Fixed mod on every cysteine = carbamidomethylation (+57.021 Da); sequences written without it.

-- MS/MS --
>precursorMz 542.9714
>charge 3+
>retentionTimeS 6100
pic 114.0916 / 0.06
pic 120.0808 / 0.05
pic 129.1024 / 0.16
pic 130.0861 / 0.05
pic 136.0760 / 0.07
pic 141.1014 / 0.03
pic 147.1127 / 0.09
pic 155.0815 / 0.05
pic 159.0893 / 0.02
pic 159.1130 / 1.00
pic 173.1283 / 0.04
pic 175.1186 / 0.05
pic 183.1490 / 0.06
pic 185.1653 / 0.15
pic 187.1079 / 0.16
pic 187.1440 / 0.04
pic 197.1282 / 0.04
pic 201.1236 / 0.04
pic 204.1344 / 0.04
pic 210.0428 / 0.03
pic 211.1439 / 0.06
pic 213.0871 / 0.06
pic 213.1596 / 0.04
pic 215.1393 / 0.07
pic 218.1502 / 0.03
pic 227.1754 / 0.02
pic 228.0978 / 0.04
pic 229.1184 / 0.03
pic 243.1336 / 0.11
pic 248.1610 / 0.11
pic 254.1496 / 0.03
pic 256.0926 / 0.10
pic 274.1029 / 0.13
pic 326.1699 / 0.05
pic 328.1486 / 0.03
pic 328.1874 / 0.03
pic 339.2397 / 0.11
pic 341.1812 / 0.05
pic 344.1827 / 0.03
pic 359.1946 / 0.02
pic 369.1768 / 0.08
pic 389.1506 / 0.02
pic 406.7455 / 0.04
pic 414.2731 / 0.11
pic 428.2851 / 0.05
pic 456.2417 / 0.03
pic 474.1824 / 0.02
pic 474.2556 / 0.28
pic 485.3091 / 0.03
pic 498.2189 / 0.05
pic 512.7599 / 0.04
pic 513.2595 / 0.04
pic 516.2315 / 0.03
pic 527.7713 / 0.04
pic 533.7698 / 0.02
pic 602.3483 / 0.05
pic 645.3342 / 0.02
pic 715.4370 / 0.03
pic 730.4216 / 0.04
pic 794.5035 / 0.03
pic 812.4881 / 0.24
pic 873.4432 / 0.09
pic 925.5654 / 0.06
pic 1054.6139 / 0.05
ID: SVDGTIELPLKPETK (high)
Modified residues: none
Calculated mass: 1625.8876 Da
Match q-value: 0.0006
Source protein: Probable manganese-transporting ATPase catp-8 (catp-8, P90747)
Residues whose order the peaks leave open: S1-V2, D3-I6, P12-E13
Explained peaks:
| m/z | ion |
|---|---|
| 129.1024 | y(1)-H2O |
| 130.0861 | y(1)-NH3 |
| 147.1127 | y(1) |
| 159.1130 | a(2) |
| 183.1490 | internal-LP-CO |
| 187.1079 | b(2) |
| 187.1440 | internal-TI-CO |
| 197.1282 | internal-TI-H2O |
| 211.1439 | internal-LP |
| 215.1393 | internal-TI |
| 229.1184 | y(4)-NH3 2+ |
| 243.1336 | internal-IE |
| 248.1610 | y(2) |
| 256.0926 | internal-DGT-H2O |
| 274.1029 | internal-DGT |
| 326.1699 | internal-TIE-H2O |
| 328.1486 | internal-PET |
| 339.2397 | internal-PLK |
| 344.1827 | internal-TIE |
| 359.1946 | y(3)-H2O |
| 406.7455 | y(7) 2+ |
| 456.2417 | y(4)-H2O |
| 474.2556 | y(4) |
| 602.3483 | y(5) |
| 715.4370 | y(6) |
| 812.4881 | y(7) |
| 925.5654 | y(8) |
| 1054.6139 | y(9) |

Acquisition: The study covers Caenorhabditis elegans and Homo sapiens. Cleavage enzyme: trypsin. Run on Q Exactive HF, fragmented with HCD.